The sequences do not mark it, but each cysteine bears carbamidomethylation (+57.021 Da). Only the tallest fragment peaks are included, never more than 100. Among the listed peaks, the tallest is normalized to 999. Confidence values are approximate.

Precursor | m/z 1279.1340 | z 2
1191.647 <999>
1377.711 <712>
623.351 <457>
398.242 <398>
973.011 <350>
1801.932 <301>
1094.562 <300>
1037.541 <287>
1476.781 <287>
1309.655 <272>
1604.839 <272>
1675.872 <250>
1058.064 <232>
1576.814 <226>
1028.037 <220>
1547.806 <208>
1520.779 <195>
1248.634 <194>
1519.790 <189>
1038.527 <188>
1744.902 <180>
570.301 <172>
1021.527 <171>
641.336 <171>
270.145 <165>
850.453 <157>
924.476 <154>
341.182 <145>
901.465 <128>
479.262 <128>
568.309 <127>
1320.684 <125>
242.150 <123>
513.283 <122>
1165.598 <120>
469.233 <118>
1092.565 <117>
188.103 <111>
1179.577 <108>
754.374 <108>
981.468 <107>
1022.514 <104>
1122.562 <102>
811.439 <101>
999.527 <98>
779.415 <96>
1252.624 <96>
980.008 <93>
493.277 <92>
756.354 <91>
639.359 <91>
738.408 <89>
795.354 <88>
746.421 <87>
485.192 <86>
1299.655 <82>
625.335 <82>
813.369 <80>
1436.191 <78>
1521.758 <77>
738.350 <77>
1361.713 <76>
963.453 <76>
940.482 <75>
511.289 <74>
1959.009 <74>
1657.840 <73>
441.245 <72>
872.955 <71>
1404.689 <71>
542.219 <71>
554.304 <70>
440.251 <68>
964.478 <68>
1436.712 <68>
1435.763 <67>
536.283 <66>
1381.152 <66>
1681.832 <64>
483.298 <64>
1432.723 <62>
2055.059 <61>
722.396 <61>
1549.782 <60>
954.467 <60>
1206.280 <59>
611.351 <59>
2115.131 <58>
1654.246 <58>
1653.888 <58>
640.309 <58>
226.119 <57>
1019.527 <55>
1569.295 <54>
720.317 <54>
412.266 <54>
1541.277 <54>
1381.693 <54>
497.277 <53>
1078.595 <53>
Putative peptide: GSDGSVGPVGPAGPIGSAGPP(ox)GFPGAPGPK - 40%
Measured neutral mass: 2556.253 Da
Interpreted peaks: 226.119 (int(GPA)) | 341.182 (int(SVGP)) | 398.242 (y4) | 479.262 (int(PVGPAG)) | 493.277 (int(PAGPIG)) | 542.219 (b7-H2O) | 623.351 (y7) | 756.354 (b9) | 813.369 (b10) | 872.955 (y20++) | 901.465 (y21++) | 940.482 (y10) | 963.453 (b12-H2O) | 981.468 (b12) | 999.527 (y23++) | 1019.527 (y24-NH3++) | 1028.037 (y24++) | 1037.541 (y11) | 1094.562 (y12) | 1165.598 (y13) | 1248.634 (b15) | 1252.624 (y14) | 1309.655 (y15) | 1519.790 (y17) | 1576.814 (y18) | 1744.902 (y20) | 1801.932 (y21) | 2055.059 (y24)

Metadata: The sample is from Homo sapiens. Sample conditions: material: dermis (de-epithelialized skin); extract: 4 M guanidine hydrochloride (integral ECM fraction). Proteins were proteolysed with trypsin. Mass spectrometer used: Q Exactive.